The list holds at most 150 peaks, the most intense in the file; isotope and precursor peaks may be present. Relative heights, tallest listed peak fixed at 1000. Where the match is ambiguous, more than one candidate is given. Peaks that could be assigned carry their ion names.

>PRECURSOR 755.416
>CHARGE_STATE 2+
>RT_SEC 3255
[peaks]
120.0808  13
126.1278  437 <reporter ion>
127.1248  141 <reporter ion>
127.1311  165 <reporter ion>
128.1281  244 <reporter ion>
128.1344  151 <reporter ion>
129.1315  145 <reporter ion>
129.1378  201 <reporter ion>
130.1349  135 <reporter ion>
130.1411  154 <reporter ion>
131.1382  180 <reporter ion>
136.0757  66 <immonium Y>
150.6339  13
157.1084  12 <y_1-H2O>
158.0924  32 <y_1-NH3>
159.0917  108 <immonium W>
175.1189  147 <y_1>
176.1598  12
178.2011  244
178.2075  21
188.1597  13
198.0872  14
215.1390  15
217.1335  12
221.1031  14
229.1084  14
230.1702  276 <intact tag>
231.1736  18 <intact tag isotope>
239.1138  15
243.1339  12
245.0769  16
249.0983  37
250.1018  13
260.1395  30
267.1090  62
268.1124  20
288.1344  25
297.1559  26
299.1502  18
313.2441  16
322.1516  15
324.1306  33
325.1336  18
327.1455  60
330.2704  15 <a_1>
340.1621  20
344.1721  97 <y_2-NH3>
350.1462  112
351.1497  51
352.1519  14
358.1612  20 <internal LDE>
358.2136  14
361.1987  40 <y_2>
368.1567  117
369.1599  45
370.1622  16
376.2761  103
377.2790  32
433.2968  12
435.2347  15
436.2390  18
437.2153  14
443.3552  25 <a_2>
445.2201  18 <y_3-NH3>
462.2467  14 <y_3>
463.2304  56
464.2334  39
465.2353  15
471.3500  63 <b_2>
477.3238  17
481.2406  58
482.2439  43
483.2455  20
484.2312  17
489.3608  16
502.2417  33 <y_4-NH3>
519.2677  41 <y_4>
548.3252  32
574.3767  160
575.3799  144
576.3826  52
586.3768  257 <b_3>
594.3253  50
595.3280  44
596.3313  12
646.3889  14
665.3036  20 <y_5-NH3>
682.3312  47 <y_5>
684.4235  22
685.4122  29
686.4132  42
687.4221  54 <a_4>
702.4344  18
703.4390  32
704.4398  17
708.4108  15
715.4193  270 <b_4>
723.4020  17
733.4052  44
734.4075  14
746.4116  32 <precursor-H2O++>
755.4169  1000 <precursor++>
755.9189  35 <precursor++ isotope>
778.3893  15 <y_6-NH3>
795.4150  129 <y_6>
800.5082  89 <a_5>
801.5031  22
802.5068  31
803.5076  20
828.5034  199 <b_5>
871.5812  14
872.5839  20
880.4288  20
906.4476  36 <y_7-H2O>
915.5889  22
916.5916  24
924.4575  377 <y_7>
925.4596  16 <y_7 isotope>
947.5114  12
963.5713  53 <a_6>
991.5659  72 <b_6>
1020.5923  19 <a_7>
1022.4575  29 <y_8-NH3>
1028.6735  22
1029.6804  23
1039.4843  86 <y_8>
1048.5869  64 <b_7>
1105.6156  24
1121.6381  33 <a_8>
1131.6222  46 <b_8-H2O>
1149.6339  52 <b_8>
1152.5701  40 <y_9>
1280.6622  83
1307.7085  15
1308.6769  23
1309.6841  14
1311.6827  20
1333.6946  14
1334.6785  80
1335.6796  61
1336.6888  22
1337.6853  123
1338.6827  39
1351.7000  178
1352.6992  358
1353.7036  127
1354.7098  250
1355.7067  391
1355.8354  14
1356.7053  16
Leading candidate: K[TMT6plex]LDELYGTWR - strong; or [TMT6plex]-KLDELYGTWR - very weak
Modified residues: a TMT 6/10/11-plex tag on K1 | Calculated mass: 1508.8190 Da | Explained intensity: 57% | Bond coverage: 9 of 9 | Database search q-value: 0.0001 | Source protein: Large ribosomal subunit protein uL4 (Rpl4, Q9D8E6) | Organism: Mus musculus | Observed mass: 1508.817 Da

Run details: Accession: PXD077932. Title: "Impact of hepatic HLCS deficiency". The sample originates from Mus musculus. Conditions of this sample: run type: fraction series; material: liver; genotype: Hlcs floxed; time: 24 h fasted; tmt mix: eGFP-injected control and iCre-injected Hlcs liver knockout; fraction: 4. Protease used: trypsin. Mass spectrometer: Orbitrap Fusion Lumos. Fragmentation method: HCD.